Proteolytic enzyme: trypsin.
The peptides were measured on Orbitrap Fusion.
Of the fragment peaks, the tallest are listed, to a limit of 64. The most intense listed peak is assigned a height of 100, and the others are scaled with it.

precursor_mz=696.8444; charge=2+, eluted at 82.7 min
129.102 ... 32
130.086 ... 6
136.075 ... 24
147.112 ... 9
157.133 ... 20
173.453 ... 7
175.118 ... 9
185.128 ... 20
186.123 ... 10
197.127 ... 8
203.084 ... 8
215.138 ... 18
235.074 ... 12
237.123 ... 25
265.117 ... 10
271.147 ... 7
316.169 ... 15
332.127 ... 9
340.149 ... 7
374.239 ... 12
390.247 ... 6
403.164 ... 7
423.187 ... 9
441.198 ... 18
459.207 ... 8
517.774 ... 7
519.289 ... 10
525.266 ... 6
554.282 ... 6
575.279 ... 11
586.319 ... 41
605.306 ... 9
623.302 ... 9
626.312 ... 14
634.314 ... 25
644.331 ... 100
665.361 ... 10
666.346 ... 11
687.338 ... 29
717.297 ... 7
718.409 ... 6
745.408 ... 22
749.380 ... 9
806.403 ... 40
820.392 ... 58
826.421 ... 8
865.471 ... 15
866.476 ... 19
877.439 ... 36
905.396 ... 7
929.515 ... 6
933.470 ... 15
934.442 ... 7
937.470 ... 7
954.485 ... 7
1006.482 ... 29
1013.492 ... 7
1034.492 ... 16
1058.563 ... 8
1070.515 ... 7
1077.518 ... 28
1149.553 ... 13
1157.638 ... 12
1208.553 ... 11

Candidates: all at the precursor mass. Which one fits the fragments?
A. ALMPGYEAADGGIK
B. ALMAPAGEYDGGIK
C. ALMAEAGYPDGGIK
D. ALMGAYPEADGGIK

The peptide is ALMAEAGYPDGGIK (C).

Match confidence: 99%
What each peak is:
y6	586.32
y8	806.40
y9	877.44
y1-H2O	129.10
y10	1006.48
y11	1077.52
Imm-Y	136.08
b2	185.13
a2	157.13
b3	316.17
y4	374.24
y12	1208.55
MAE internal	332.13
y1	147.11
y7	749.38
MAEA internal	403.16
y1-NH3	130.09